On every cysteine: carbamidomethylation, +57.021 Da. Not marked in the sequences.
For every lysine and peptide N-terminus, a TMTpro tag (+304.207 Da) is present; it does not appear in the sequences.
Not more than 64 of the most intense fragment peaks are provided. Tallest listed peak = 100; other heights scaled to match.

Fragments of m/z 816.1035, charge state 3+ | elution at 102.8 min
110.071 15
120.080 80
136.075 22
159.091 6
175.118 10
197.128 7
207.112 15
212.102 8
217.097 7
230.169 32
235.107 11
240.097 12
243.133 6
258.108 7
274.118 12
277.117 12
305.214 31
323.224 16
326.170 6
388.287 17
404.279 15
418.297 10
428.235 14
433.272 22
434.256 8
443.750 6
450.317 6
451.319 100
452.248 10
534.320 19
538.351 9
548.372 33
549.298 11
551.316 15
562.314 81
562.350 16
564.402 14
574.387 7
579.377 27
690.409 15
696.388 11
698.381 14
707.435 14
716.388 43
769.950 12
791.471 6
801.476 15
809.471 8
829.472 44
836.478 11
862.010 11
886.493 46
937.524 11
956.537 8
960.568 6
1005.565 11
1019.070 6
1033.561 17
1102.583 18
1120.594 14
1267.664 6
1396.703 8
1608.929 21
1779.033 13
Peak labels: 451.32 y1 | 579.38 y2 | 707.44 y3 | 836.48 y4 | 937.52 y5 | 433.27 b1 | 562.31 b2 | 716.39 b4 | 829.47 b5 | 886.49 b6 | 1033.56 b7 | 1120.59 b8 | 1267.66 b9 | 1396.70 b10 | 562.35 y2-NH3 | 690.41 y3-NH3 | 698.38 b4-H2O | 1102.58 b8-H2O | 534.32 a2 | 801.48 a5 | 1005.57 a7 | 207.11 int FS-CO | 217.10 int FS-H2O | 235.11 int FS | 240.10 int EQ-H2O | 243.13 int EL | 258.11 int EQ | 277.12 int FE | 120.08 F immonium | 305.21 tag ion
Best candidate: QEPGLGFSFELTEQQK (90%)
Modifications: only the fixed ones; Elemental formula: C98[13C]14H174N22[15N]4O34; Error: -6.1 ppm; Bonds covered: 14 of 15; Source protein: Medium-chain specific acyl-CoA dehydrogenase, mitochondrial (Acadm, P45952); Taxon: Mus musculus; Neutral mass: 2445.289 Da; Residues whose order the peaks leave open: P3-G4

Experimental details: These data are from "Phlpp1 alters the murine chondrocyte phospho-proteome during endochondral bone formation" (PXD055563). The sample under study is from Mus musculus. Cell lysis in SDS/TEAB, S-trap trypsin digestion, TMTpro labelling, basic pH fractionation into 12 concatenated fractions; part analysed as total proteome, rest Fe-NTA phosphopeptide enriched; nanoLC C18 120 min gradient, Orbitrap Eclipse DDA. Sample details: material: chondrocytes; extract: total protein (unenriched); fraction: 03. Peptides were produced with trypsin as the protease.